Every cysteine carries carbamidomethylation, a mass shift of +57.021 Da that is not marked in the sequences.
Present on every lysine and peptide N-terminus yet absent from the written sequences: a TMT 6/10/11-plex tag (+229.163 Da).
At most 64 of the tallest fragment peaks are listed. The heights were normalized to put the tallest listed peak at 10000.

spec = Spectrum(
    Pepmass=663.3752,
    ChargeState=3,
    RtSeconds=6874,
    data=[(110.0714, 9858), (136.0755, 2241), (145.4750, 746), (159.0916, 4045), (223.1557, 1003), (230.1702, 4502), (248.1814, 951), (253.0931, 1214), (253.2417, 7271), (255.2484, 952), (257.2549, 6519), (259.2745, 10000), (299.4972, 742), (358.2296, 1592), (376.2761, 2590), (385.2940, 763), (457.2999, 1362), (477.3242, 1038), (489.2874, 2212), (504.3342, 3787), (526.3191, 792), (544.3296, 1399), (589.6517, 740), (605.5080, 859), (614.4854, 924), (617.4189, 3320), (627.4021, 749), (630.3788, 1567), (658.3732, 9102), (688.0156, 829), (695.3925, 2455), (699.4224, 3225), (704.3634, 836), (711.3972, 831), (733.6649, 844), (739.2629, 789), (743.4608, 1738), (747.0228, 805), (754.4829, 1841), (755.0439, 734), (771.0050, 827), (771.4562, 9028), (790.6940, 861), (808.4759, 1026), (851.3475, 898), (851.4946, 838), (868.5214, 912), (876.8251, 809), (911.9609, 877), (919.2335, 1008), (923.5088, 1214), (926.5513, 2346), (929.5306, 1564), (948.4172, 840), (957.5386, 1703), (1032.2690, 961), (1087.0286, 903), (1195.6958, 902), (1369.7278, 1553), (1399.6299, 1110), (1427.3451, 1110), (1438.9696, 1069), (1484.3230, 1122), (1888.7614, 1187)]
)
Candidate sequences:
1. QVSNIWYNHLQK (0.99)
PTMs: only the fixed ones | Chemical formula: C86[13C]8H144N22[15N]2O23 | Calculated monoisotopic mass: 1987.1045 Da | Share of listed intensity explained: 47% | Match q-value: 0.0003 | Organism: Mytilus galloprovincialis | Neutral mass: 1987.104 Da
Identified fragments: imm. H (110.0714), imm. Y (136.0755), imm. W (159.0916), intact tag (230.1702), b1 (358.2296), y1 (376.2761), b2 (457.2999), y2 (504.3342), b3-H2O (526.3191), b3 (544.3296), y3 (617.4189), a4 (630.3788), b4 (658.3732), a5 (743.4608), y4 (754.4829), b5 (771.4562), y5-NH3 (851.4946), y5 (868.5214), b6 (957.5386)

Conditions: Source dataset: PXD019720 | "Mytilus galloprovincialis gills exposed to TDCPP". The sample under study is from Mytilus galloprovincialis. The sample: run type: fraction series; material: gills; mixed conditions: control, solvent control (acetone) and TDCPP 10 µg/L at 7 and 28 days; extract: high pH reversed-phase peptide fraction; fraction: fraction 8. Protease for the digest: trypsin. Instrument = LTQ Orbitrap Elite.